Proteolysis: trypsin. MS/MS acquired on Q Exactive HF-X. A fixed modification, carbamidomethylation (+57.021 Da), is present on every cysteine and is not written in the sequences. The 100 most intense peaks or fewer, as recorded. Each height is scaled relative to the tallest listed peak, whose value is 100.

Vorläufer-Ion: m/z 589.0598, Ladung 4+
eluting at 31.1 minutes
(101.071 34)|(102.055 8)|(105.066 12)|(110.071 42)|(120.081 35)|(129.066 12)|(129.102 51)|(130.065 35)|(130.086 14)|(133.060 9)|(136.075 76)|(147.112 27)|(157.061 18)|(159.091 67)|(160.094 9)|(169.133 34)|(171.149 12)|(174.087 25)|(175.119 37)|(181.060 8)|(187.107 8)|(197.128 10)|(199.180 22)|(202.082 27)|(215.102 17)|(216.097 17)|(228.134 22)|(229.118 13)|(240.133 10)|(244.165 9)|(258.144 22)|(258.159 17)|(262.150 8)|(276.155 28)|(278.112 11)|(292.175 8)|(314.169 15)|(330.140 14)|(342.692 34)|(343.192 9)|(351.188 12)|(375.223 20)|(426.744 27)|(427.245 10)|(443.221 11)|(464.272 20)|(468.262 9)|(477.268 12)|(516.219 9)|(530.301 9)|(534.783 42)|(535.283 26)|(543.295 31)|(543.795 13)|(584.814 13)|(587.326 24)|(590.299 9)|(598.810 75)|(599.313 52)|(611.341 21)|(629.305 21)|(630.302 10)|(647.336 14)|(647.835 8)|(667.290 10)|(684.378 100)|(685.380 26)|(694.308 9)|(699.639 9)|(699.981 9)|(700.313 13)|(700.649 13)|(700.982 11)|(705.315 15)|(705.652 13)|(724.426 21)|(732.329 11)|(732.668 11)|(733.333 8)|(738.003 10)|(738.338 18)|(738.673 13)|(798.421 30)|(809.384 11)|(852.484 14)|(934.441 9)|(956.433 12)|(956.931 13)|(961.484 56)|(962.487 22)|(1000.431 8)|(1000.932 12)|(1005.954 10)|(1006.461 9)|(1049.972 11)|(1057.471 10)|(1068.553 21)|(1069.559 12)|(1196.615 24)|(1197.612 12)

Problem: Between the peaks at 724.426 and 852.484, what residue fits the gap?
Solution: Delta = 128.058; match: glutamine (Q) (residue mass 128.059).

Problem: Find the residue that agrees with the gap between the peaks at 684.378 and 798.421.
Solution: Gap: 114.043 | Match: asparagine (N) | Residue mass: 114.043

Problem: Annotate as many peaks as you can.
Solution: 175.12: y1+ +R | 530.30: y4+ +QQV | 587.33: y5+ +G | 684.38: y6+ +P | 342.69: y6++ | 798.42: y7+ +N | 961.48: y8+ +Y | 351.19: b3+ +RGH | 464.27: b4+ +L | 611.34: b5+ +F | 724.43: b6+ +L | 852.48: b7+ +Q | 426.74: b7++ | 477.27: b8++ +T | 1068.55: b9+ +D | 534.78: b9++ | 1196.62: b10+ +Q | 598.81: b10++ | 647.34: b11++ +P | 468.26: b8-H2O++ | 169.13: internal PV-CO | 197.13: internal PV | 228.13: internal QV | 278.11: internal YN | 101.07: immonium Q | 110.07: immonium H | 120.08: immonium F | 136.08: immonium Y | 343.19: y6++ isotope | 427.25: b7++ isotope | 535.28: b9++ isotope | 599.31: b10++ isotope | 647.84: b11++ isotope | 685.38: y6+ isotope | 962.49: y8+ isotope | 1069.56: b9+ isotope | 1197.61: b10+ isotope

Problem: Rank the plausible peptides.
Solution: RGHLFLQTDQPVYNPGQQVR - 99%